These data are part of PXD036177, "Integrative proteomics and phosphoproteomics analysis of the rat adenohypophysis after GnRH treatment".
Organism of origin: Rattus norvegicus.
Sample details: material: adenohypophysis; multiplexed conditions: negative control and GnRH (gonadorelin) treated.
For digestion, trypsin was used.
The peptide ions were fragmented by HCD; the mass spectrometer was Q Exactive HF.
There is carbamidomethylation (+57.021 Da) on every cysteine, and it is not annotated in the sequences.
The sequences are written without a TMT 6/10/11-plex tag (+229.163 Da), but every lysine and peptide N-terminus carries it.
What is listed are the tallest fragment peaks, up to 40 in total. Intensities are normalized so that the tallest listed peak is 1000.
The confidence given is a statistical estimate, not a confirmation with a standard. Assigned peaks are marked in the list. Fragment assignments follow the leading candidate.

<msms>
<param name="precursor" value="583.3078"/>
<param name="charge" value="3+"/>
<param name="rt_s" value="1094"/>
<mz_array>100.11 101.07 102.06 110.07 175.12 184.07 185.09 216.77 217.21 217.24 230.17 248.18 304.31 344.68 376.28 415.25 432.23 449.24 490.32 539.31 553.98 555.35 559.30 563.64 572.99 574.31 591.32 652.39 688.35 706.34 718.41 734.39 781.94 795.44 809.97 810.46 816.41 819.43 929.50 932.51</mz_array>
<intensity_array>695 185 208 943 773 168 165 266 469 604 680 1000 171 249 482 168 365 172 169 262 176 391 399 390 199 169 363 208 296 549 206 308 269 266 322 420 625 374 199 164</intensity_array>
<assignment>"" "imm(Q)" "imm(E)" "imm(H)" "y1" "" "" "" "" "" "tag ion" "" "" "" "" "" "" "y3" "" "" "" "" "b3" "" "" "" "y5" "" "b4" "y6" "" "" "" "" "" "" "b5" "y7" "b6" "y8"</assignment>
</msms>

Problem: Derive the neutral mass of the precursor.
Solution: 1746.902 Da, found by subtracting 1.00728 from the m/z and multiplying the difference by 3.

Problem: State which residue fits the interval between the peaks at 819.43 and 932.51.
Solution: Delta = 113.08; match: leucine or isoleucine (L/I) (residue mass 113.08).

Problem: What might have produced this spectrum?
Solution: NSQEQLLDAAHHR [near certain]

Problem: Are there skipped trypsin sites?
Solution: No, none.

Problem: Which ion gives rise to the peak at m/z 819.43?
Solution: m/z 819.43 = y7; the last 7 residues (LDAAHHR), charge 1+.

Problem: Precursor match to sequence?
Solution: Referenced to the computed m/z of 583.3061, the error is +2.9 ppm.